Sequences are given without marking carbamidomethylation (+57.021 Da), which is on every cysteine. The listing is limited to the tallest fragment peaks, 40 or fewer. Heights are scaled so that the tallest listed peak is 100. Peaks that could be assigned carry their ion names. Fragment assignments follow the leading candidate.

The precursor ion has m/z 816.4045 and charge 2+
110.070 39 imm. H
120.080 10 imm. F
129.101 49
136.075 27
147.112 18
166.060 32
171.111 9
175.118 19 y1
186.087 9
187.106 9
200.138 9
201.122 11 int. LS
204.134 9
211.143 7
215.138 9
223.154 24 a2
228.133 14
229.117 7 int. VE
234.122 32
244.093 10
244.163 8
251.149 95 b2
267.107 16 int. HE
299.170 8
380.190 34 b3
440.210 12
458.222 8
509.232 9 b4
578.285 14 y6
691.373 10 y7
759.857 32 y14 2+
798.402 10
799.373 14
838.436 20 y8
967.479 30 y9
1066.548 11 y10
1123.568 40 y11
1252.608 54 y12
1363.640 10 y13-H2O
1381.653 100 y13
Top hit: LHEEGVEFLSTGGTR 0.99
Molecular formula: C70H110N20O25; Theoretical neutral mass: 1630.7951 Da; Precursor mass error: -0.4 ppm; Share of listed intensity explained: 66%; Backbone bonds with an ion: 10 of 14; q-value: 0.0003

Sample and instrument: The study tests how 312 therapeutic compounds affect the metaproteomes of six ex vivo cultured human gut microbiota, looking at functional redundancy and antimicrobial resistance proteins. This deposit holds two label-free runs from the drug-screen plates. The sample: organism: human gut metagenome; material: feces (ex vivo cultured gut microbiota). Protease for the digest: trypsin. Mass spectrometer: Orbitrap Exploris 480. Fragmentation method: HCD.